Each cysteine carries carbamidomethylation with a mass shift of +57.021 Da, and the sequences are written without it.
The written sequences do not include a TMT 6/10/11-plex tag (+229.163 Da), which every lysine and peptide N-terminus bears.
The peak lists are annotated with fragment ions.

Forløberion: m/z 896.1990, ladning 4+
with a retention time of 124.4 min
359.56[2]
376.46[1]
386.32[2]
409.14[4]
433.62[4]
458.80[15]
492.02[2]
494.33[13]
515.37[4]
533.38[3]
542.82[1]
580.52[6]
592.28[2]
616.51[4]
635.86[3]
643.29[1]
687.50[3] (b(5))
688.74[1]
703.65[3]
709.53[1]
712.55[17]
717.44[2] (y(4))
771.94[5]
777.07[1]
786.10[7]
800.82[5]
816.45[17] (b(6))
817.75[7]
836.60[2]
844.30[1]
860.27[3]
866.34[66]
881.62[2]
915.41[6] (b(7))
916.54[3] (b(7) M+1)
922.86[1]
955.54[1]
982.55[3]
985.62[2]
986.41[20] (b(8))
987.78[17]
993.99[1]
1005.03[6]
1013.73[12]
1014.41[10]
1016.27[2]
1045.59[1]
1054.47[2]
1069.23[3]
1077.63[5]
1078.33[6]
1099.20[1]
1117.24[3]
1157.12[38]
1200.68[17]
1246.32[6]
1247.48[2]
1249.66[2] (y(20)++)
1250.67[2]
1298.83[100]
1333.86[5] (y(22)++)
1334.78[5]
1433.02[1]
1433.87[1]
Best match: VSAEAEVAPVSPEVTQEVVEEHCASPEDK via the M+1 peak
Probability correct: 0.75
Other possibilities: VSAEAEVAPVSPEVTQ(+0.98)EVVEEHCASPEDK, probability 0.05
Precursor neutral mass: 3580.767 Da (M+1 peak)

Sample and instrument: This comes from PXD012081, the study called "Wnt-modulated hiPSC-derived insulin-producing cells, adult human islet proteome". The sample comes from Homo sapiens. Sample conditions: run type: fraction series; material: hiPSC-derived pancreatic endocrine cells and adult pancreatic islets (mixed in TMT pool); extract: basic pH reversed-phase peptide fraction. The digesting enzyme was trypsin. MS/MS on Orbitrap Fusion, fragmentation by CID. Fragment tolerance: 0.5 m/z.